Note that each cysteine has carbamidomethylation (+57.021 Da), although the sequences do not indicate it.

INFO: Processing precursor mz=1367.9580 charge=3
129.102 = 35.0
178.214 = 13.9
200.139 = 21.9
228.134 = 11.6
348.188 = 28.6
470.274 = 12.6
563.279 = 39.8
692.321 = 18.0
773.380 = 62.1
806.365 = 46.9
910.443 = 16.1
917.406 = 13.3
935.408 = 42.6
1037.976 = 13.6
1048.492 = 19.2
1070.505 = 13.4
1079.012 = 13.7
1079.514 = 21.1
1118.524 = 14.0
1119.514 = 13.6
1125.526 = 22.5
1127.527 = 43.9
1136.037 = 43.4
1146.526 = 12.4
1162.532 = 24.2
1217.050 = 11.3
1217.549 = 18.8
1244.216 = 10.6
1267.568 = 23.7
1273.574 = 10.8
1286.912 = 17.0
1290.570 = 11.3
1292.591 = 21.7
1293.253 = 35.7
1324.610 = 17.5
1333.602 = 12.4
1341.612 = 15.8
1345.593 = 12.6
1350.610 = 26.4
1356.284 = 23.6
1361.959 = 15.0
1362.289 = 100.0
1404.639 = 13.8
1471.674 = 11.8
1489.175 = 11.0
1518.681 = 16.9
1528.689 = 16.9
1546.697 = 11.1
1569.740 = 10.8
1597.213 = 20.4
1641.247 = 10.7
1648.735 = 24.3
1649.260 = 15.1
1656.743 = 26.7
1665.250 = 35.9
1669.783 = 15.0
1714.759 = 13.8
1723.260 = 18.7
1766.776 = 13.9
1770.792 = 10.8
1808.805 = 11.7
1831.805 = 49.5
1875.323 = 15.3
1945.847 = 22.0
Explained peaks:
* 1362.289 = parent-NH3^3
* 773.380 = b7
* 1831.805 = y16
* 806.365 = y7
* 1127.527 = b21-NH3^2
* 1136.037 = b21^2
* 935.408 = y8
* 563.279 = y5
* 1665.250 = y30^2
* 129.102 = y1-H2O
* 348.188 = y3
* 1656.743 = y30-NH3^2
* 1162.532 = y10
* 1267.568 = y23^2
* 1125.526 = b10
* 1945.847 = y17
* 200.139 = a2
* 1292.591 = b24^2
* 1079.514 = b20^2 M+1
* 1048.492 = y9
* 1217.549 = y22^2 M+1
* 692.321 = y6
* 1518.681 = y13
* 910.443 = b8
* 1341.612 = b12
* 1669.783 = b15
* 1361.959 = parent-H2O^3
* 1404.639 = y12
* 1079.012 = b20^2
* 1070.505 = b20-NH3^2
* 470.274 = b4
* 228.134 = b2
* 1217.050 = y22^2
* 1489.175 = y27^2
* 1273.574 = y11-NH3
Matches:
#1 NLKNTSN[+0.9840]HTNSENLTGNSTKNPSENNQNLENESQNSK (favoured)
#2 NLKNTSNHTN[+0.9840]SENLTGNSTKNPSENNQNLENESQNSK (outside chance)
#3 NLKN[+0.9840]TSNHTNSENLTGNSTKNPSENNQNLENESQNSK (outside chance)

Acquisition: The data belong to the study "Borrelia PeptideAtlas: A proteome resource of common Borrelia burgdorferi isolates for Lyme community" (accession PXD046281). The sample originates from Borreliella burgdorferi. Recorded for this sample: run type: fraction series; strain: B31-5A4; extract: total proteome, high pH reversed-phase fractionation; fraction: fraction 9.